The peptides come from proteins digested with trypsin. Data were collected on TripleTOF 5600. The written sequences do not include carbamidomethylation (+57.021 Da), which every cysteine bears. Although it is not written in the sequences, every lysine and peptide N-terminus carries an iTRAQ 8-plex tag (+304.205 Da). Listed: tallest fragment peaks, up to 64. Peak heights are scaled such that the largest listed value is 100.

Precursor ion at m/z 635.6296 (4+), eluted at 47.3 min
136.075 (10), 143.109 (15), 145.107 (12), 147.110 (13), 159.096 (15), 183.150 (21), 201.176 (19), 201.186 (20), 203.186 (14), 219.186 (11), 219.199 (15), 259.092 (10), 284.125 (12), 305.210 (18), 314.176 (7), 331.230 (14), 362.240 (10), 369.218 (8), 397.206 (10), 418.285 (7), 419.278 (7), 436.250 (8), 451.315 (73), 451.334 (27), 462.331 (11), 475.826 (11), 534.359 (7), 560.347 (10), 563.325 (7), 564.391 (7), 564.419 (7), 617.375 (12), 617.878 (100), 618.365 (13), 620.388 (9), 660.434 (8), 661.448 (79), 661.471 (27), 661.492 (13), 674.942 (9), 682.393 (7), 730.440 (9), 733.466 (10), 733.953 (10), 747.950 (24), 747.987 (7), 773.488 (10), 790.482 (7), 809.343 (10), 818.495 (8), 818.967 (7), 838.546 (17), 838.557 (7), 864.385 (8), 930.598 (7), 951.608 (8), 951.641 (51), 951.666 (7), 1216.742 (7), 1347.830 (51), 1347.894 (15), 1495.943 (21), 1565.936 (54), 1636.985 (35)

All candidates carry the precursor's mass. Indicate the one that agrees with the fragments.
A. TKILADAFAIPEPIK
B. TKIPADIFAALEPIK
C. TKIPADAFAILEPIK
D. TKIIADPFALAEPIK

TKIPADIFAALEPIK, listed as B. b and y ion matches: 7 for A, 13 for B, 10 for C and 10 for D.

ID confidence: 0.99
Interpreted peaks: 284.125 = int PAD, 305.210 = tag ion, 331.230 = y3(2+), 397.206 = int IPAD, 451.315 = y1, 560.347 = b5(2+), 564.391 = y2, 617.878 = b6(2+), 661.448 = y3, 747.950 = b8(2+), 773.488 = y4-17, 790.482 = y4, 818.967 = b10(2+), 838.557 = b2, 951.641 = b3, 1216.742 = b6-18, 1347.830 = b7, 1565.936 = b9, 1636.985 = b10